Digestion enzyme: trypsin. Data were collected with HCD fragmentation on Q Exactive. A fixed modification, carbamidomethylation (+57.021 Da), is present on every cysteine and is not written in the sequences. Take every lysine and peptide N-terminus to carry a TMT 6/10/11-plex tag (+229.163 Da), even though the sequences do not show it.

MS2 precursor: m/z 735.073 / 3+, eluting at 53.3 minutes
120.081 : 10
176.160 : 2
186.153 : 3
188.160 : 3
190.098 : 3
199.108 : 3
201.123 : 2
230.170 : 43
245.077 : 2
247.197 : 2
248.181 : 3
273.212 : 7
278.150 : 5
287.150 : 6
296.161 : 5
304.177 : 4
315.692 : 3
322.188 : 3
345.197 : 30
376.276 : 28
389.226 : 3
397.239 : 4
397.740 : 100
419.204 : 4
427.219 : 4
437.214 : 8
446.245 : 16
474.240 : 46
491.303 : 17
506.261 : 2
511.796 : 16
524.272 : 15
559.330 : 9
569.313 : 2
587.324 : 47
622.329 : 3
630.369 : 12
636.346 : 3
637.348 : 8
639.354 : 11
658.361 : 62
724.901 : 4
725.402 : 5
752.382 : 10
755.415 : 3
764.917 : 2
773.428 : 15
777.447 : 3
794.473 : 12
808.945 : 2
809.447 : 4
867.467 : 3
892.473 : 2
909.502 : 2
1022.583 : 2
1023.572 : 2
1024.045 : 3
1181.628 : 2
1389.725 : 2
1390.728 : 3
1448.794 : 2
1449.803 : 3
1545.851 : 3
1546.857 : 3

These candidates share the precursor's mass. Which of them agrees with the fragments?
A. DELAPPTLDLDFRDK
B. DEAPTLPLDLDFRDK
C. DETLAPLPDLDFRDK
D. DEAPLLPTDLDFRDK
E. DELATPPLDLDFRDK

A, that is, DELAPPTLDLDFRDK. Matched b and y ion counts: 19 for A, 11 for B, 11 for C, 14 for D and 16 for E.

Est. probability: 99%
Peak labels: 120.08 = immonium F | 199.11 = internal PT | 230.17 = whole tag | 278.15 = internal PPT-H2O | 296.16 = internal PPT | 304.18 = internal FR | 315.69 = y3-NH3(2+) | 345.20 = b1 | 376.28 = y1 | 389.23 = y4-NH3(2+) | 397.74 = y4(2+) | 419.20 = internal DFR | 427.22 = internal PTLD | 446.25 = a2 | 474.24 = b2 | 491.30 = y2 | 511.80 = y6(2+) | 524.27 = internal PPTLD | 559.33 = a3 | 569.31 = y7(2+) | 587.32 = b3 | 630.37 = a4 | 658.36 = b4 | 724.90 = y10(2+) | 725.40 = y10(2+) M+1 | 755.42 = b5 | 764.92 = y11-NH3(2+) | 773.43 = y11(2+) | 777.45 = y4-NH3 | 794.47 = y4 | 808.95 = y12(2+) | 809.45 = y12(2+) M+1 | 892.47 = y5-NH3 | 909.50 = y5 | 1022.58 = y6 | 1181.63 = b9 | 1448.79 = y10 | 1449.80 = y10 M+1 | 1545.85 = y11 | 1546.86 = y11 M+1